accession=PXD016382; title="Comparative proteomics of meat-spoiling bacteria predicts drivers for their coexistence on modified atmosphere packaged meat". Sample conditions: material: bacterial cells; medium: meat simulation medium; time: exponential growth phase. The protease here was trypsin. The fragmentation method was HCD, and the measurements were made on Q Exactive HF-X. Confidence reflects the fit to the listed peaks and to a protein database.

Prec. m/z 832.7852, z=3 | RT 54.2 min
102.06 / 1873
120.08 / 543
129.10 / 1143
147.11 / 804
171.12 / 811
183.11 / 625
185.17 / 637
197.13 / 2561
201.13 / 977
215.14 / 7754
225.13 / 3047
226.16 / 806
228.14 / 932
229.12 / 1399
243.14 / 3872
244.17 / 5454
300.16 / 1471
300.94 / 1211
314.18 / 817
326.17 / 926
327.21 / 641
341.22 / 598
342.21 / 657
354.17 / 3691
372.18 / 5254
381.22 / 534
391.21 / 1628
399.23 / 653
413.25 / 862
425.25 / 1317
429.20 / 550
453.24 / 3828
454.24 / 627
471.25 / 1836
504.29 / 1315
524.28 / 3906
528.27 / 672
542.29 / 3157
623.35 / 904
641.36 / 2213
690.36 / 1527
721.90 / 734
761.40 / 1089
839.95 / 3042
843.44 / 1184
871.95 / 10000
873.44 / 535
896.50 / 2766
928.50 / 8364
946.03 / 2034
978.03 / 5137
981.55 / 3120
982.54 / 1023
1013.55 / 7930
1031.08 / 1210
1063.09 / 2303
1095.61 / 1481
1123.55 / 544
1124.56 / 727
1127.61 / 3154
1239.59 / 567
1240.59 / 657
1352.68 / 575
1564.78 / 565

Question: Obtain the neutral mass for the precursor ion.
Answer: Neutral mass = 3 × (m/z − 1.00728) = 2495.334 Da.

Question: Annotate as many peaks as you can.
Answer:
- 871.95: y16^2+
- 928.50: y17^2+
- 1013.55: y19^2+
- 215.14: a2
- 244.17: y2
- 372.18: b3
- 978.03: y18^2+
- 524.28: b5-18
- 243.14: b2
- 453.24: b4-18
- 354.17: b3-18
- 542.29: b5
- 1127.61: y21^2+
- 981.55: y19-64^2+
- 225.13: b2-18
- 839.95: y16-64^2+
- 896.50: y17-64^2+
- 1063.09: y20^2+
- 641.36: b6
- 946.03: y18-64^2+
- 102.06: a1
- 471.25: b4
- 391.21: y3
- 690.36: y6
- 1095.61: y21-64^2+
- 300.16: EVA internal
- 229.12: EV internal
- 504.29: y4
- 1031.08: y20-64^2+
- 843.44: y15^2+
- 129.10: y1-18
- 761.40: y7
- 201.13: SL internal
- 326.17: PEV internal
- 623.35: b6-18
- 413.25: IEVA internal
- 171.12: VA internal
- 226.16: y2-18
- 147.11: y1
- 721.90: y13^2+
- 342.21: IEV internal
- 327.21: y3-64
- 183.11: SL-18 internal
- 341.22: AVLG internal

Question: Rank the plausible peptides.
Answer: EIEVAVLGNERPEVSLAGEIM(ox)PK 99%

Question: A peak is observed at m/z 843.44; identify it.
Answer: The peak at m/z 843.44 belongs to y15^2+, i.e. the last 15 residues (NERPEVSLAGEIMPK), charge 2+.

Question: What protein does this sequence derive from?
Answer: D-alanine--D-alanine ligase (ddl, A0A1D2KKK7, Brochothrix thermosphacta), residues 230 to 252.

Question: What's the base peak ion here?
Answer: m/z 871.95 is due to y16^2+, that is, the last 16 residues (GNERPEVSLAGEIMPK), charge 2+.